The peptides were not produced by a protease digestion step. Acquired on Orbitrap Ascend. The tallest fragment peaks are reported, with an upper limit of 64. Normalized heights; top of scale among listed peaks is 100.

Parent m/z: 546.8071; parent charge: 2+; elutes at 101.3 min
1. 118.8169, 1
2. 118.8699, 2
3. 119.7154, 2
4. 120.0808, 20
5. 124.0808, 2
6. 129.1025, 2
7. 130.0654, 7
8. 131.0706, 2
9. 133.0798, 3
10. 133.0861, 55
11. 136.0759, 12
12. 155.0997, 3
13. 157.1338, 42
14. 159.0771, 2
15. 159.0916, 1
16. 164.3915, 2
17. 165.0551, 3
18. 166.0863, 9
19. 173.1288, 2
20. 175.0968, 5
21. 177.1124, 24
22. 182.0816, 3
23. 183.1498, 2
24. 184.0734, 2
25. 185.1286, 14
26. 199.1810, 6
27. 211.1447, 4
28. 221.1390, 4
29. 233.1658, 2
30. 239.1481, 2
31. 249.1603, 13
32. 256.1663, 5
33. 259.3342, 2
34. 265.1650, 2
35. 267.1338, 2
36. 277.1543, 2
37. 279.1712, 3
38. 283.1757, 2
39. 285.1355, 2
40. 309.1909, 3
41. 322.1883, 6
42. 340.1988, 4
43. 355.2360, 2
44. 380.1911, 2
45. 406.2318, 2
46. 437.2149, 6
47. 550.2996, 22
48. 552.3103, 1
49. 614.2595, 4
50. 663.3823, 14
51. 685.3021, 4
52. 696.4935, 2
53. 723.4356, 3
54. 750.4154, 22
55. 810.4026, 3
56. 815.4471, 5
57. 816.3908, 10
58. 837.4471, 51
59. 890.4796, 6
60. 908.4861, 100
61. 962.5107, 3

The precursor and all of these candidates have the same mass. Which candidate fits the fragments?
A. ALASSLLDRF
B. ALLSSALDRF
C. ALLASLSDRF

Which one? A, ALASSLLDRF. Matched b and y ions per candidate: 10 for A, 6 for B and 5 for C.

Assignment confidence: 99%
Peak assignments:
immonium F	120.0808
a2	157.1338
int(AS)	159.0771
y1	166.0863
b2	185.1286
b3	256.1663
y2	322.1883
y3	437.2149
y4	550.2996
y5	663.3823
y6	750.4154
y7	837.4471
y8-H2O	890.4796
y8	908.4861